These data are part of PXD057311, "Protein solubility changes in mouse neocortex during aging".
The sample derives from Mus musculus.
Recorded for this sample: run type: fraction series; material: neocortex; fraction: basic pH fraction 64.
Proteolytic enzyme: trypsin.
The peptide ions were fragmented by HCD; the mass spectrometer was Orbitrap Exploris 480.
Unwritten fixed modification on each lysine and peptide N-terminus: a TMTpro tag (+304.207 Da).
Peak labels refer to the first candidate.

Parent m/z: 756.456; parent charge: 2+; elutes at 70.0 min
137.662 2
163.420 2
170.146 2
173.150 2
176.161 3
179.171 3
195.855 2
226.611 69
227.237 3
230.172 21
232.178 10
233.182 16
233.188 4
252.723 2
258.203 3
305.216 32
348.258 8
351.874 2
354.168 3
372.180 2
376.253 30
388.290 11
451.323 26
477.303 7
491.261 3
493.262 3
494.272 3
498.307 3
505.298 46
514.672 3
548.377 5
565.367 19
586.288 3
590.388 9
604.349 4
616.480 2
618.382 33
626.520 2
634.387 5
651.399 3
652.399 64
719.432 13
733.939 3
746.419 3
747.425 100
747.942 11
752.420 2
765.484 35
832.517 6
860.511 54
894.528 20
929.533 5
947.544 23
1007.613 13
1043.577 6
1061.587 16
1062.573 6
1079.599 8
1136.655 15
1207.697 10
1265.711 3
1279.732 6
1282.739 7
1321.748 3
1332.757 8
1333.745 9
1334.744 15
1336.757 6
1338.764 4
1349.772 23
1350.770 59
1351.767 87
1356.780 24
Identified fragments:
| m/z | ion |
|---|---|
| 747.425 | b(4) |
| 652.399 | y(3) |
| 860.511 | b(5) |
| 505.298 | b(2) |
| 765.484 | y(4) |
| 618.382 | b(3) |
| 305.216 | whole tag |
| 376.253 | b(1) |
| 451.323 | y(1) |
| 947.544 | b(6) |
| 894.528 | y(5) |
| 565.367 | y(2) |
| 1061.587 | b(7) |
| 1136.655 | y(7) |
| 719.432 | a(4) |
| 1007.613 | y(6) |
| 747.942 | parent-NH3++ |
| 590.388 | a(3) |
| 348.258 | a(1) |
| 477.303 | a(2) |
| 1043.577 | b(7)-H2O |
| 832.517 | a(5) |
| 929.533 | b(6)-H2O |
| 634.387 | y(3)-H2O |
| 354.168 | int(ELE-H2O) |
| 372.180 | int(ELE) |
Proposed sequence: AELEISNK, probability 0.99
PTMs: only the fixed ones
Elemental formula: C54[13C]14H116N12[15N]4O21
Bond coverage: 7 of 7
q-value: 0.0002
Observed mass: 1510.897 Da